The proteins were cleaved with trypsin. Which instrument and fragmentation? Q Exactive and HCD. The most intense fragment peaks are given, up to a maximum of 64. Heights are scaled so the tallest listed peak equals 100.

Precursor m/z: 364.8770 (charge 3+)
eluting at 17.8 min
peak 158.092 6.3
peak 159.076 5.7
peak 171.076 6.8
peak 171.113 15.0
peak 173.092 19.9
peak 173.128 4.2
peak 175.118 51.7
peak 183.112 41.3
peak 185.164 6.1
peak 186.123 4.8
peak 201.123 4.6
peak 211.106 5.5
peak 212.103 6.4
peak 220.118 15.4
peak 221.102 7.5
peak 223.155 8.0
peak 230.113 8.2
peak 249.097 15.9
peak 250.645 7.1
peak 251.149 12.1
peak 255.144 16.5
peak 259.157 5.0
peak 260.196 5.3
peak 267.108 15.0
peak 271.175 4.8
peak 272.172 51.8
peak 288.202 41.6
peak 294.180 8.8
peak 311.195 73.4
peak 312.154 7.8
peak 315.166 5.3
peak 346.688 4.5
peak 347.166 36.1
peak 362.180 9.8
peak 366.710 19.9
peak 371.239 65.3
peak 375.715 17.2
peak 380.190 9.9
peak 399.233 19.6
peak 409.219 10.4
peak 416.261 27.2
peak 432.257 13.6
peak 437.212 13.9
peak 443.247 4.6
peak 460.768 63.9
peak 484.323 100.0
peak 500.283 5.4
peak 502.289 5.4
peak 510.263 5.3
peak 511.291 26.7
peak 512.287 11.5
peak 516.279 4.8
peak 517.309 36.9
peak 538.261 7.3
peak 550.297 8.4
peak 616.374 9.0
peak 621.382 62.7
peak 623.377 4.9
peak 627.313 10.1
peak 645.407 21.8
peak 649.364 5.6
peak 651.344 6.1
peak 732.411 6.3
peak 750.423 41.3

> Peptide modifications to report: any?
Modifications to report: none.

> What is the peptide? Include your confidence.
ATGLEHIVPR, near certain

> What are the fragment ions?
y(1)-NH3: 158.092
TG internal: 159.076
GL internal: 171.113
b(2): 173.092
y(1): 175.118
y(3)++: 186.123
b(3)-H2O: 212.103
HI-CO internal: 223.155
b(3): 230.113
EH-H2O internal: 249.097
HI internal: 251.149
y(2)-NH3: 255.144
EH internal: 267.108
y(2): 272.172
y(5)++: 311.195
LEH-H2O internal: 362.180
y(6)-H2O++: 366.710
y(3): 371.239
y(6)++: 375.715
LEH internal: 380.190
y(7)++: 432.257
GLEH internal: 437.212
y(8)++: 460.768
y(4): 484.323
y(9)-H2O++: 502.289
y(9)++: 511.291
y(5): 621.382
y(6)-H2O: 732.411
y(6): 750.423

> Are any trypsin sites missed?
Missed sites: 0.

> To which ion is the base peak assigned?
m/z 484.323 is y(4): the last 4 residues (IVPR), charge 1+.

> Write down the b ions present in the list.
b2 and b3.

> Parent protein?
Xyloglucan galactosyltransferase KATAMARI1 homolog (LOC104234059, A0A1U7X133, Nicotiana sylvestris), residues 107 to 116.